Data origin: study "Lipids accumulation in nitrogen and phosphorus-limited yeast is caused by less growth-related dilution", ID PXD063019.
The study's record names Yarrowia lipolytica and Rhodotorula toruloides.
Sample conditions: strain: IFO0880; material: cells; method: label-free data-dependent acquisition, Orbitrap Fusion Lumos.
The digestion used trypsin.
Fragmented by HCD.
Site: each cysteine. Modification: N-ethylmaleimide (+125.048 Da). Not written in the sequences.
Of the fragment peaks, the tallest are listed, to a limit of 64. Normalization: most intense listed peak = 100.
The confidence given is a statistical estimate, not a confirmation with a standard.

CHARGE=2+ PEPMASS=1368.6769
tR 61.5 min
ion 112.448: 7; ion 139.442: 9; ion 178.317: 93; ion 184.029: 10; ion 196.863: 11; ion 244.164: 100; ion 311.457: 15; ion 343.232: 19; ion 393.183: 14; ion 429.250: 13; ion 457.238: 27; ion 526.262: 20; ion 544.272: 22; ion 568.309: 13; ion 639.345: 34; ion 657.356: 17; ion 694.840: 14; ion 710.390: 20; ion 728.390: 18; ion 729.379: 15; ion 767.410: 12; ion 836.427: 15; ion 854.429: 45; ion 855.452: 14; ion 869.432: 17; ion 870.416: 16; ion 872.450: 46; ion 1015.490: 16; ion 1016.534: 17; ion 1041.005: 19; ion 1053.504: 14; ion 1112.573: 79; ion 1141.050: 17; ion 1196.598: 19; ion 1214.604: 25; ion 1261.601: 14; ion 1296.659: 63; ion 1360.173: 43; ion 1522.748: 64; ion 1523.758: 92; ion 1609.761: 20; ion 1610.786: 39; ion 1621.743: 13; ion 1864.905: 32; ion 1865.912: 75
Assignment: GASGLASIAGSPSASPEPSPPSGAQTMVPK
Assignment confidence: highly likely
Precursor mass error: -1.6 ppm | Matched intensity: 61% | Bonds covered: 10 of 29
Fragment annotation:
mz,ion
244.164,y2+
343.232,y3+
457.238,b6+
526.262,b7-H2O+
544.272,b7+
639.345,b8-H2O+
657.356,b8+
710.390,b9-H2O+
728.390,b9+
767.410,b10-H2O+
854.429,b11-H2O+
872.450,b11+
1112.573,y11+
1196.598,b15-H2O+
1214.604,b15+
1296.659,y13+
1360.173,prec-NH3++
1522.748,y15+
1523.758,y15+ isotope
1864.905,y19+